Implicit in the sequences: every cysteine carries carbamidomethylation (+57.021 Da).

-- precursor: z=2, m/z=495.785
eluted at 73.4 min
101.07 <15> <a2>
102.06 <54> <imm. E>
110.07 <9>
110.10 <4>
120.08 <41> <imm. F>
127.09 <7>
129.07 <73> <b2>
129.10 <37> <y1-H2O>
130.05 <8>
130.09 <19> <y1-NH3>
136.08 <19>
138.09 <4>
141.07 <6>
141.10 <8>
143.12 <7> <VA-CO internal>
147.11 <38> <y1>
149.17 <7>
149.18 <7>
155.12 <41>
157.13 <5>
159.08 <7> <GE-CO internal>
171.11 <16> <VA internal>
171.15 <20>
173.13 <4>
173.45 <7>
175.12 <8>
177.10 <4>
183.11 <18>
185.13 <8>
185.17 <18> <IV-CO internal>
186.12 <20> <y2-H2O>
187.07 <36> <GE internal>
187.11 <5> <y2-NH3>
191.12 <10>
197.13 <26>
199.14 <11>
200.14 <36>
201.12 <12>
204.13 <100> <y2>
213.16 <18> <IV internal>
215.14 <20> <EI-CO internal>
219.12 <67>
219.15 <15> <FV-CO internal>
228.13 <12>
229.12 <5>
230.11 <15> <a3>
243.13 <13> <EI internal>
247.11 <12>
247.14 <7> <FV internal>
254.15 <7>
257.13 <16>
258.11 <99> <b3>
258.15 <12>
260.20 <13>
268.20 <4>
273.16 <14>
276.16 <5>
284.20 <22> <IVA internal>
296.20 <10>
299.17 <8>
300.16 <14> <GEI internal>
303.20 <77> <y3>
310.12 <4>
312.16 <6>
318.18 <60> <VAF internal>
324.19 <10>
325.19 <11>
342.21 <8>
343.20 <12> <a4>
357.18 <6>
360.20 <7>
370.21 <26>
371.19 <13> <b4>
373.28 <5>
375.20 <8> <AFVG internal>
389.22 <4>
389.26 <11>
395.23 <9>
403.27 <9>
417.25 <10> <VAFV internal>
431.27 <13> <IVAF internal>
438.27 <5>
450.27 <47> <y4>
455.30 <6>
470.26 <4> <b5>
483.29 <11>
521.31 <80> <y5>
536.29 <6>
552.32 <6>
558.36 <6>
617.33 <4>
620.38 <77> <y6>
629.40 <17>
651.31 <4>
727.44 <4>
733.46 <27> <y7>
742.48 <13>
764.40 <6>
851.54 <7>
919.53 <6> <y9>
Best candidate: AGEIVAFVGK (99%)
Chemical formula: C46H75N11O13
Explained intensity: 62%
Protein: ABC transporter, ATP-binding protein (lmrA, D5RAK7)
Location: 368-377
Taxon: Fusobacterium nucleatum
Measured neutral mass: 989.555 Da
Residues the ladder does not order: none

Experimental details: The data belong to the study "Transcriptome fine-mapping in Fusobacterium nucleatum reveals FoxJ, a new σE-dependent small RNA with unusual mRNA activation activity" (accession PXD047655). The material is from Fusobacterium nucleatum subsp. nucleatum ATCC 23726. Experimental condition: strain: ATCC 23726; material: cells; genome: NZ_CP028109.1. enzyme=trypsin. The spectra come from Orbitrap Fusion, and fragmentation was by HCD.